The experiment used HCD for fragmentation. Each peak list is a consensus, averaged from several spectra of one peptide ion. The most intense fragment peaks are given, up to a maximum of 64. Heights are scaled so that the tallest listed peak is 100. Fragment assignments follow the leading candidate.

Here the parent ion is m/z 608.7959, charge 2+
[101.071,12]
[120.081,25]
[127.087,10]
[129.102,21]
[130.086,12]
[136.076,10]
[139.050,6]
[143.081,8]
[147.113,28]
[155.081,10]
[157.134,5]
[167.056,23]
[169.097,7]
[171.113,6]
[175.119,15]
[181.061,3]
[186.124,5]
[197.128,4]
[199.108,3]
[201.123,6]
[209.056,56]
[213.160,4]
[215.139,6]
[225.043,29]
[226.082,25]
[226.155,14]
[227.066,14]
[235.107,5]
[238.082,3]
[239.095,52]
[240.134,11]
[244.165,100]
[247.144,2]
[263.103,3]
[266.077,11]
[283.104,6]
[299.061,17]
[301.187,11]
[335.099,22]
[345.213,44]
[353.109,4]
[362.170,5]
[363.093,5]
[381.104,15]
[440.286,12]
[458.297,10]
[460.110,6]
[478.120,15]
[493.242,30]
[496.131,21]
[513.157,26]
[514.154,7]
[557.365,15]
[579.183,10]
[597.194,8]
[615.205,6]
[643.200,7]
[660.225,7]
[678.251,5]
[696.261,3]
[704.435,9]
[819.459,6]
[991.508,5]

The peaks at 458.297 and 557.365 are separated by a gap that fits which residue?
gap=99.068; residue=valine (V); residue mass=99.068

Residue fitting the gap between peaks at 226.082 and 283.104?
Peak-to-peak difference 57.022; matches glycine (G), residue mass 57.021.

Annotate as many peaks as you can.
y1 = 147.113 | y2 = 244.165 | y3 = 345.213 | y4 = 458.297 | y5 = 557.365 | y6 = 704.435 | y7 = 819.459 | y9 = 991.508 | b2 = 226.082 | b3 = 283.104 | b5 = 513.157 | b6 = 660.225 | y1-H2O = 129.102 | y1-NH3 = 130.086 | y2-H2O = 226.155 | y4-H2O = 440.286 | b2-NH3 = 209.056 | b3-NH3 = 266.077 | b4-NH3 = 381.104 | b5-NH3 = 496.131 | b6-NH3 = 643.200 | internal TP-CO = 171.113 | internal LT-H2O = 197.128 | internal TP = 199.108 | internal VL = 213.160 | internal LT = 215.139 | internal DF-CO = 235.107 | internal FV = 247.144 | internal DF = 263.103 | internal DFV = 362.170 | imm. F = 120.081 | b5 13C = 514.154

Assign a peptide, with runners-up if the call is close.
1. Q[Gln->pyro-Glu]NGDDFVLTPK [99%]

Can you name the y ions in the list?
y1, y2, y3, y4, y5, y6, y7 and y9.

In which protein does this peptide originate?
Outer-membrane lipoprotein carrier protein (lolA, P61316), residues 129 to 139.

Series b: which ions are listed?
b2, b3, b5 and b6.